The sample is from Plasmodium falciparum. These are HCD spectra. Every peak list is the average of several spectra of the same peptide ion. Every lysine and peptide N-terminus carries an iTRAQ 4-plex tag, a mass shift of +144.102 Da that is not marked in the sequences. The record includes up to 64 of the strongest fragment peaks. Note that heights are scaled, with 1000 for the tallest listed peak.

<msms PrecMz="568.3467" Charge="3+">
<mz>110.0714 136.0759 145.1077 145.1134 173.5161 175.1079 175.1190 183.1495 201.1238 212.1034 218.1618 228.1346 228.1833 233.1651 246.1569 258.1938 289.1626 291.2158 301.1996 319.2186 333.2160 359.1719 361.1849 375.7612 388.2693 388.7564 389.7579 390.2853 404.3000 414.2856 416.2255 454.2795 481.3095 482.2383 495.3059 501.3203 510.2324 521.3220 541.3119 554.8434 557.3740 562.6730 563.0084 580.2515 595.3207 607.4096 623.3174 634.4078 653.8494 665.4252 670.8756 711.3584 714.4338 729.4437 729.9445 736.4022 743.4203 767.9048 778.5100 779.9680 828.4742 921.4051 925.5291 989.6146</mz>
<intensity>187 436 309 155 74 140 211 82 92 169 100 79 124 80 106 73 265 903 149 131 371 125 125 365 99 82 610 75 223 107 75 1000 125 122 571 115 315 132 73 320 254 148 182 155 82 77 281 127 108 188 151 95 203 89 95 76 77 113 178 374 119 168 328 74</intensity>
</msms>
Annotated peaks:
291.2158	y1
454.2795	y2
714.4338	y4
828.4742	y5
925.5291	y6
729.4437	y9 2+
246.1569	b1
665.4252	b3
333.2160	b3 2+
778.5100	b4
389.7579	b4 2+
495.3059	b6 2+
218.1618	a1
562.6730	parent-NH3 3+
212.1034	PN internal
359.1719	PNF internal
136.0759	imm. Y
145.1077	tag ion
563.0084	parent-NH3 3+ iso1
729.9445	y9 2+ iso1
Peptide matches:
1. TFKLPNFIYK: near certain
Modified residues: only the fixed ones | Chemical formula: C76[13C]9H131N16[15N]3O17 | Calculated monoisotopic mass: 1702.0183 Da | Intensity explained: 49% | Bond coverage: 7 of 9 | Order not fixed by the main ion series: F2-K3, F7-I8